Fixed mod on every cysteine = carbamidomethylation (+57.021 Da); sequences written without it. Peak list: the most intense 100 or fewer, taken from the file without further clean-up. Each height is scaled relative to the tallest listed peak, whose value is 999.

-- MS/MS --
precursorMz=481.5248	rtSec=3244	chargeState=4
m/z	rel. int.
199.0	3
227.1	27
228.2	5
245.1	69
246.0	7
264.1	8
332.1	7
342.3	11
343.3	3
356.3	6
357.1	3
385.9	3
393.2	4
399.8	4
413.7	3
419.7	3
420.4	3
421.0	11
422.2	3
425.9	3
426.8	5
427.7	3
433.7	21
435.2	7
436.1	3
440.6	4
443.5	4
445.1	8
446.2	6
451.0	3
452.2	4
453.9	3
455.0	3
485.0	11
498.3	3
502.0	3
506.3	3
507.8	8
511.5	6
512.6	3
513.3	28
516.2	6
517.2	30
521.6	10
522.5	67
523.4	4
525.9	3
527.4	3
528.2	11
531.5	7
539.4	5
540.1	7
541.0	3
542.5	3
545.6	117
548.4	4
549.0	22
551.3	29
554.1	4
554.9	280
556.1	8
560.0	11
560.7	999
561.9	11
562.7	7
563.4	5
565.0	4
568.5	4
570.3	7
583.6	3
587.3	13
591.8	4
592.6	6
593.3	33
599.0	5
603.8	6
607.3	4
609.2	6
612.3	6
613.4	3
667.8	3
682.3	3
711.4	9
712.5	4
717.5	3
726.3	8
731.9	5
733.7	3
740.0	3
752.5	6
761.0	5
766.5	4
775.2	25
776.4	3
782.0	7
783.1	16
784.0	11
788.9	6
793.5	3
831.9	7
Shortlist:
  GERLVGVSAKRQAVINPE - 0.90
Calculated monoisotopic mass: 1922.0698 Da
Precursor mass error: +0.2 ppm
Matched intensity: 52%
Protein: Iron-sulfur cluster biogenesis chaperone, mitochondrial (ssc1, P22774)
Neutral mass: 1922.070 Da
Assigned peaks:
y2	245.1
b15^3	522.5
b16^3	560.7
y2-H2O	227.1

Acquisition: Sample from Schizosaccharomyces pombe OY26. Recorded for this sample: strain: oy26; material: whole cell lysate; extract: in-gel digest with GluC. Digestion was done with Glu-C. Recorded with CID fragmentation (instrument: LTQ Orbitrap Elite). Fragment masses are of low resolution, good to about 0.5 m/z.